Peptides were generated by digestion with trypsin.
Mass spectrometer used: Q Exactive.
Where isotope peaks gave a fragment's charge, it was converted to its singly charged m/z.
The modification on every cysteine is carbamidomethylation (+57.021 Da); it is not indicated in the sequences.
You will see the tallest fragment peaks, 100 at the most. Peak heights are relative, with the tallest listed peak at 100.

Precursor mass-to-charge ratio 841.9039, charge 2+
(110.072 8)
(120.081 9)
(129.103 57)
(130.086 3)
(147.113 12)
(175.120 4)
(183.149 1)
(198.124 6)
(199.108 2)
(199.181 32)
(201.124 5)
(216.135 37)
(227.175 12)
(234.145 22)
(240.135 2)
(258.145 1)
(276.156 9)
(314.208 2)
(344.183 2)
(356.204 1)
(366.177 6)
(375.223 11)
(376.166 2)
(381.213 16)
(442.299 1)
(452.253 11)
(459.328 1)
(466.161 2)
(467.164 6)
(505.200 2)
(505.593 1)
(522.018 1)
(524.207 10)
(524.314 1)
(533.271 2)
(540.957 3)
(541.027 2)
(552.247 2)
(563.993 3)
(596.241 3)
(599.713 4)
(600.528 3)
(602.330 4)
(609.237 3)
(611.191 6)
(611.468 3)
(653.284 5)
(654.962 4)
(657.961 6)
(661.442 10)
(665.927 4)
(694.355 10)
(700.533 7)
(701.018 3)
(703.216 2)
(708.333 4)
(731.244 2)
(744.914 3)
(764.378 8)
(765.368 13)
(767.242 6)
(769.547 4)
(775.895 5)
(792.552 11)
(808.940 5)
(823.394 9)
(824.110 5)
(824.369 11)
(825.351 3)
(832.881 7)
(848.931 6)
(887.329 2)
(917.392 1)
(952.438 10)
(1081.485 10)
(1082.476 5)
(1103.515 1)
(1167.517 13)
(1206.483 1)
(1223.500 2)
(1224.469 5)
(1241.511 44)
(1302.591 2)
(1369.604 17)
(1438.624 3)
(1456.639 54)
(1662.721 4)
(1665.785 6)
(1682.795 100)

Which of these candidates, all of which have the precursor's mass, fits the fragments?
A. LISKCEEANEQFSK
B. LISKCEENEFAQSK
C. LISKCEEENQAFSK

C, LISKCEEENQAFSK. A count of matched b and y ions gives 14 for A, 14 for B and 17 for C.

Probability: 99%
Assignments:
- 120.08: Imm-F
- 129.10: y1-H2O
- 130.09: y1-NH3
- 147.11: y1
- 199.18: a2
- 201.12: IS internal
- 216.14: y2-H2O
- 227.18: b2
- 234.15: y2
- 314.21: b3
- 376.17: SKC internal
- 381.21: y3
- 442.30: b4
- 452.25: y4
- 602.33: b5
- 694.36: y6
- 823.39: y7
- 952.44: y8
- 1081.49: y9
- 1103.52: b9
- 1223.50: y10-H2O
- 1241.51: y10
- 1302.59: b11
- 1369.60: y11
- 1438.62: y12-H2O
- 1456.64: y12
- 1682.80: precursor